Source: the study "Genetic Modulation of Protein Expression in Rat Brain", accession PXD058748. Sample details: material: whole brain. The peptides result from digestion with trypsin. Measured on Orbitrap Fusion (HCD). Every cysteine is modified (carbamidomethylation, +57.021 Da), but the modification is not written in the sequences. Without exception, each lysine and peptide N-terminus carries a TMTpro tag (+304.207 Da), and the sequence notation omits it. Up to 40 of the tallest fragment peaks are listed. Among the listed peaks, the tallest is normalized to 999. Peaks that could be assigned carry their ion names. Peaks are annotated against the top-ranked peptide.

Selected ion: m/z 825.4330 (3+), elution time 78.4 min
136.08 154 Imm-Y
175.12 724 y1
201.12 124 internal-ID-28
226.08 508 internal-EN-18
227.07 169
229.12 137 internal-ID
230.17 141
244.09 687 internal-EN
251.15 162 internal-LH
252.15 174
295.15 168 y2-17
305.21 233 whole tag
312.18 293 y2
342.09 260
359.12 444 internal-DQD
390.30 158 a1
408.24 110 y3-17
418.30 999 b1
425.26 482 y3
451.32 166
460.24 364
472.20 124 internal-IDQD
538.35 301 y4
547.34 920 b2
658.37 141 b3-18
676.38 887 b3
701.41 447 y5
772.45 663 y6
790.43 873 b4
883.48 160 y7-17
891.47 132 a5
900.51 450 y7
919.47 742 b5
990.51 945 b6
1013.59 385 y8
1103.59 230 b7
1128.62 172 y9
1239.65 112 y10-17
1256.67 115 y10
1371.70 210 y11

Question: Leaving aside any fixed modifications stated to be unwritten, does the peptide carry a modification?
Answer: No reportable modification.

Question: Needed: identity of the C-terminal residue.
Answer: Arginine (R).

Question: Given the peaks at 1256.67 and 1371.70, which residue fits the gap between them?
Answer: A residue mass of 115.03, that of aspartate (D), matches the observed gap of 115.03.

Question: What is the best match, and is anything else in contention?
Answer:
1. LEENEAIDQDLQAYILHR (almost certain)